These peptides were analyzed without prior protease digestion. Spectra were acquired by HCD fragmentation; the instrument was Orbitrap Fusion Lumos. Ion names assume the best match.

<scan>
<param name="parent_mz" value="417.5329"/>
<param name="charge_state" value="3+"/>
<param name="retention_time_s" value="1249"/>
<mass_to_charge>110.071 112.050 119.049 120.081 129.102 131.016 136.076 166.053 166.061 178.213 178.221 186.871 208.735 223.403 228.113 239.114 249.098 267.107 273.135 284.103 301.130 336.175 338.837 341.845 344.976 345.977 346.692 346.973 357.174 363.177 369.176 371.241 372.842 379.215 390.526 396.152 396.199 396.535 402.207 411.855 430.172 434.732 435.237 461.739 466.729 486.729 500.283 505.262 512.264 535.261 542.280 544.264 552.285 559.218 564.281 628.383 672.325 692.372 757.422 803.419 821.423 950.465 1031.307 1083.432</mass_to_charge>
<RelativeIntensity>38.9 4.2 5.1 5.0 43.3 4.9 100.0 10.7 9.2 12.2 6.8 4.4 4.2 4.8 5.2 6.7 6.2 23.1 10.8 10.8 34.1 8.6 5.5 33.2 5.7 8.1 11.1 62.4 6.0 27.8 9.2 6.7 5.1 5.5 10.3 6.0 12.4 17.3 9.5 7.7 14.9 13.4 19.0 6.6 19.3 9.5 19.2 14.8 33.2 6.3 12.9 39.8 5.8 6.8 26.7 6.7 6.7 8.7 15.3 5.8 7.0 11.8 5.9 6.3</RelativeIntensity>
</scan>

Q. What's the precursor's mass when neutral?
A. Evaluating 3 × (m/z − 1.00728) gives 1249.577 Da.

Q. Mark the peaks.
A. 166.05 y1+, 435.24 y3+, 564.28 y4+, 692.37 y5+, 346.69 y5++, 821.42 y6+, 950.47 y7+, 544.26 y8++, 363.18 y8+++, 301.13 b2+, 430.17 b3+, 559.22 b4+, 486.73 b7++, 371.24 y3-CH4SO+, 500.28 y4-CH4SO+, 757.42 y6-CH4SO+, 803.42 y6-H2O+, 402.21 y6-H2O++, 466.73 y7-H2O++, 512.26 y8-CH4SO++, 535.26 y8-H2O++, 273.14 a2+, 396.20 prec-CH4SO+++, 411.86 prec-NH3+++, 239.11 internal HE-CO, 249.10 internal HE-H2O, 267.11 internal HE, 396.15 internal HEE, 110.07 imm(H), 136.08 imm(Y), 396.54 prec-CH4SO+++ M+1

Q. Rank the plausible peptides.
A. YHEEKERLM[Oxidation], probability 0.99